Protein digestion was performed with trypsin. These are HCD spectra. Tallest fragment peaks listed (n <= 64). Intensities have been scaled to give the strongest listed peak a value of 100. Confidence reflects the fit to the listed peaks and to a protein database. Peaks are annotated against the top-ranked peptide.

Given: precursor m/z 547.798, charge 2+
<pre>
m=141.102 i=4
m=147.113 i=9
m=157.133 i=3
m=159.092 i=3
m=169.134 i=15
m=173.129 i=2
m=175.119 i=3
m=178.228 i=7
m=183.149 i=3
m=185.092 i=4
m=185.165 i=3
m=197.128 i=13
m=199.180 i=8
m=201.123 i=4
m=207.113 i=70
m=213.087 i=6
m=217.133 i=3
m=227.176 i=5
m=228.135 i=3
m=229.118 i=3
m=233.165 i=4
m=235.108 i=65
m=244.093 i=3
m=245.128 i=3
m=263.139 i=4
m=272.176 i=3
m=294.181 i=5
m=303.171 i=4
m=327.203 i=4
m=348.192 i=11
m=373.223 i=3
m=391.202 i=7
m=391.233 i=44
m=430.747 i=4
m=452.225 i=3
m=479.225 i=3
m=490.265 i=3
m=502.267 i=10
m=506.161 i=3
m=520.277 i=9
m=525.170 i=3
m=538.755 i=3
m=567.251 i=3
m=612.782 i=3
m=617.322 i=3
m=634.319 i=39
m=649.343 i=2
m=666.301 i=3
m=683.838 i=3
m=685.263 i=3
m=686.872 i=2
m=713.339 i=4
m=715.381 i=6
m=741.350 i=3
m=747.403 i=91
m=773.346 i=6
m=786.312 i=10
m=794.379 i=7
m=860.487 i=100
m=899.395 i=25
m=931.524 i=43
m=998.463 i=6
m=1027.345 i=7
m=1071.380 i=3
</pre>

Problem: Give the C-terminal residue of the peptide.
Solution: Lysine, i.e. K.

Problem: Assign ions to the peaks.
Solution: [(147.113, "y1"), (199.180, "internal-IL-CO"), (207.113, "a2"), (217.133, "internal-PF-CO"), (227.176, "internal-IL"), (228.135, "internal-LN"), (235.108, "b2"), (244.093, "internal-NE"), (245.128, "internal-PF"), (294.181, "y2"), (348.192, "b3"), (373.223, "y3-H2O"), (391.233, "y3"), (430.747, "y7^2+"), (502.267, "y4-H2O"), (520.277, "y4"), (634.319, "y5"), (747.403, "y6"), (860.487, "y7"), (931.524, "y8")]

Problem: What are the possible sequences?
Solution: YAILNEPFK
Estimated probability: 0.99

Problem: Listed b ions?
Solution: b2 and b3.

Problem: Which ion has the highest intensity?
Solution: For m/z 860.487, the assignment is y7: the last 7 residues (ILNEPFK), charge 1+.

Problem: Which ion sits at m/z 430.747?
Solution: The peak at m/z 430.747 is y7^2+: the last 7 residues (ILNEPFK), charge 2+.